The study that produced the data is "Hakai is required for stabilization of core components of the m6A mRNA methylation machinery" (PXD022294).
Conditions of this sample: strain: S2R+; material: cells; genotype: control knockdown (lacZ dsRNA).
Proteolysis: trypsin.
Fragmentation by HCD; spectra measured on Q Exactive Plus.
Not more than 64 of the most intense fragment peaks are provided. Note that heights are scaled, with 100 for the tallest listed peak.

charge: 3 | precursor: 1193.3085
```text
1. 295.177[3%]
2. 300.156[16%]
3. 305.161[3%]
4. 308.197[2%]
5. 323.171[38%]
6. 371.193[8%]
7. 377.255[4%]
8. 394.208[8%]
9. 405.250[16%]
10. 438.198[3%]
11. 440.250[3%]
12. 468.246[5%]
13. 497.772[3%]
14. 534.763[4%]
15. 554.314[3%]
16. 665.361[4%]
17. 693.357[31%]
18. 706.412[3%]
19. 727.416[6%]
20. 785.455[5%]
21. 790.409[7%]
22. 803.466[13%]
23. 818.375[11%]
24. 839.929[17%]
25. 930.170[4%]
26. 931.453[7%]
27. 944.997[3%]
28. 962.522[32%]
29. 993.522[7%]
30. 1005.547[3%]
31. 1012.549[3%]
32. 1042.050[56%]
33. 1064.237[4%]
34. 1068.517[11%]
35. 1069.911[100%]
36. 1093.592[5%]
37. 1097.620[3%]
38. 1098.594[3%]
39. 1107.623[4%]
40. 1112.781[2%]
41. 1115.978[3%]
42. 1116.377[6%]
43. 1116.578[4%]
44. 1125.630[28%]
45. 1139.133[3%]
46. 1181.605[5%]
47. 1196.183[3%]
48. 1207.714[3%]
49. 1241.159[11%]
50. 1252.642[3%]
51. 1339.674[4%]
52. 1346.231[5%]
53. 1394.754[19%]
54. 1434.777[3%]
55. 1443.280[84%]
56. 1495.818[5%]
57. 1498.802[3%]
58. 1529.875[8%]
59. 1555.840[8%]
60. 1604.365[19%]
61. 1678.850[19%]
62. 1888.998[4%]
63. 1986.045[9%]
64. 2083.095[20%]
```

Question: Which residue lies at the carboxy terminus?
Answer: Arginine, symbol R.

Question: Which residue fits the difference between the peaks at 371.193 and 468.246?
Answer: Subtraction gives 97.053, which matches the residue mass of proline (P) (97.053).

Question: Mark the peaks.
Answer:
m/z 818.375: y7
m/z 931.453: y8
m/z 1068.517: y9
m/z 534.763: y9^2+
m/z 1181.605: y10
m/z 1252.642: y11
m/z 1339.674: y12
m/z 1678.850: y15
m/z 839.929: y15^2+
m/z 1888.998: y17
m/z 944.997: y17^2+
m/z 1986.045: y18
m/z 993.522: y18^2+
m/z 2083.095: y19
m/z 1042.050: y19^2+
m/z 1098.594: y20^2+
m/z 1241.159: y23^2+
m/z 1346.231: y25^2+
m/z 1394.754: y26^2+
m/z 1443.280: y27^2+
m/z 1555.840: y29^2+
m/z 1604.365: y30^2+
m/z 1093.592: y31^3+
m/z 300.156: b3
m/z 371.193: b4
m/z 468.246: b5
m/z 693.357: b7
m/z 790.409: b8
m/z 1495.818: b15
m/z 1434.777: y27-NH3^2+
m/z 1498.802: y28-NH3^2+
m/z 440.250: a5
m/z 665.361: a7
m/z 308.197: int(PPL)
m/z 323.171: int(PPQ)
m/z 394.208: int(APPQ)
m/z 405.250: int(PPPL)

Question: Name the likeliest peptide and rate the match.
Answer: DAIAPPQPPPLPTSLPPPIPELSALHLSNQNAER (0.99)